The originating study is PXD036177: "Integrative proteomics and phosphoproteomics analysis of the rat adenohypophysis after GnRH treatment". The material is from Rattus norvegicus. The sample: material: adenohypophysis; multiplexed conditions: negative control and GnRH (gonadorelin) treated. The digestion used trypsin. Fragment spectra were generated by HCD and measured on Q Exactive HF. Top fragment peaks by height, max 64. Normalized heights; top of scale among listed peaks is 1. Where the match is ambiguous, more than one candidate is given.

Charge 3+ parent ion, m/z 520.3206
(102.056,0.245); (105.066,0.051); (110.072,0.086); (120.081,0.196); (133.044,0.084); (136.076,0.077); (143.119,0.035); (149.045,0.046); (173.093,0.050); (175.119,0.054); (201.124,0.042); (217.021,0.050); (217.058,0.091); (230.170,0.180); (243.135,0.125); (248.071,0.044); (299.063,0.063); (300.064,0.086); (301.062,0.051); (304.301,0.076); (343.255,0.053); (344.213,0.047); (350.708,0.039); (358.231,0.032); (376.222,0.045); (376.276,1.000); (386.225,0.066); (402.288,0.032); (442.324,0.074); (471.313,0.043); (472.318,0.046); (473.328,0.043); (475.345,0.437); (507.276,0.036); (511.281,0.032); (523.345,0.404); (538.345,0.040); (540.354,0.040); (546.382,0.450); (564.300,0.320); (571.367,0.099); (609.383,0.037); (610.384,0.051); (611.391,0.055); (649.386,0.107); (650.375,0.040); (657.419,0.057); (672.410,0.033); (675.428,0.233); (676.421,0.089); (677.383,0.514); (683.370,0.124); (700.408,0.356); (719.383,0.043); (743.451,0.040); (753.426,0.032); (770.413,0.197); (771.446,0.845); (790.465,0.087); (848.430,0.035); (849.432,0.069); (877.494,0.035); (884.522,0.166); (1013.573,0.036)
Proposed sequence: (tmt)-IVEEALEAVK(tmt), probability 99%
PTMs: a TMT 6/10/11-plex tag on the N-terminus and a TMT 6/10/11-plex tag on K10
Mass error: +1.0 ppm
Backbone bonds with an ion: 9 of 9
Stretches of unproven order: none
Peaks accounted for: y1 at 376.28, y2 at 475.35, y3 at 546.38, y4 at 675.43, b1 at 343.26, b2 at 442.32, b3 at 571.37, b4 at 700.41, b5 at 771.45, b6 at 884.52, b7 at 1013.57, y4-H2O at 657.42, a4 at 672.41, a5 at 743.45, int LE at 243.14, immonium E at 102.06, cleaved tag at 230.17
Looks chimeric with: (tmt)-NYGLLSC(cam)FK(tmt) [z=3] - b2 at 507.28, y2 at 523.35, b3 at 564.30, b4 at 677.38, y4 at 770.41, b5 at 790.47, b6 at 877.49